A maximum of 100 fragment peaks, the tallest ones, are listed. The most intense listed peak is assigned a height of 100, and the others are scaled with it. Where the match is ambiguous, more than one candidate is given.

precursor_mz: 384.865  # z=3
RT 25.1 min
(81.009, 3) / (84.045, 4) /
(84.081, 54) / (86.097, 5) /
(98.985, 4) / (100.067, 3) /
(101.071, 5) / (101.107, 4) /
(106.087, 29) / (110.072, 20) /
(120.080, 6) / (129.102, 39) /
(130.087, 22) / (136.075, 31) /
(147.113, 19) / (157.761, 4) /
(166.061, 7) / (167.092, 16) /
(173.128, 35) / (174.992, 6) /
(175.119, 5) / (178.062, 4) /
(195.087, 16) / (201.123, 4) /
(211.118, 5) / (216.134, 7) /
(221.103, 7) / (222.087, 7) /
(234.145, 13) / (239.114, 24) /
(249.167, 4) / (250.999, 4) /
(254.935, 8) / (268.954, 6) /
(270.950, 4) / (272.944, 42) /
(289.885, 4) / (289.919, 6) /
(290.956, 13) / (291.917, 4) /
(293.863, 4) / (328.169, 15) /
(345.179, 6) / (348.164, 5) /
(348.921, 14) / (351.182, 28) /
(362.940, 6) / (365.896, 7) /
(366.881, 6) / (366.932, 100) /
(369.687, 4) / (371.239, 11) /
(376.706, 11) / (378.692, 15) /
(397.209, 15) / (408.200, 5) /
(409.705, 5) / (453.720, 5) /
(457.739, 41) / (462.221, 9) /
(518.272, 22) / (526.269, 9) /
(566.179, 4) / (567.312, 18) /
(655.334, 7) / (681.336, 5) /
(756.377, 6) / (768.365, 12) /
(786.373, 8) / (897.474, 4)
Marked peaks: 84.081 [Imm-K-NH3]; 101.107 [Imm-K]; 110.072 [Imm-H]; 120.080 [Imm-F]; 129.102 [y1-H2O]; 130.087 [y1-NH3]; 136.075 [Imm-Y]; 147.113 [y1]; 211.118 [a2]; 216.134 [y2-H2O]; 221.103 [b2-H2O]; 234.145 [y2]; 239.114 [b2]; 351.182 [y8^3+]; 369.687 [b6-H2O^2+]; 378.692 [b6^2+]; 397.209 [y3]; 408.200 [y6^2+]; 457.739 [y7^2+]; 518.272 [internal VRFD]; 526.269 [y8^2+]; 756.377 [b6]
Candidates: {"THVRFDYSK": 0.99}
Molecular formula: C52H77N15O15 | Bond coverage: 6 of 8 | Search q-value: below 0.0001 | Species: Bacillus atrophaeus | Neutral mass: 1151.573 Da | Residues the ladder does not order: R4-D6

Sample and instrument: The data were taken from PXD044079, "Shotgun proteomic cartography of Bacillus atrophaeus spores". Sampled organism(s): Bacillus atrophaeus ATCC 9372. Conditions of this sample: strain: ATCC 9372; material: spores; extract: SDS-PAGE single band, trypsin digest. The sample was digested using trypsin. Recorded on Q Exactive HF.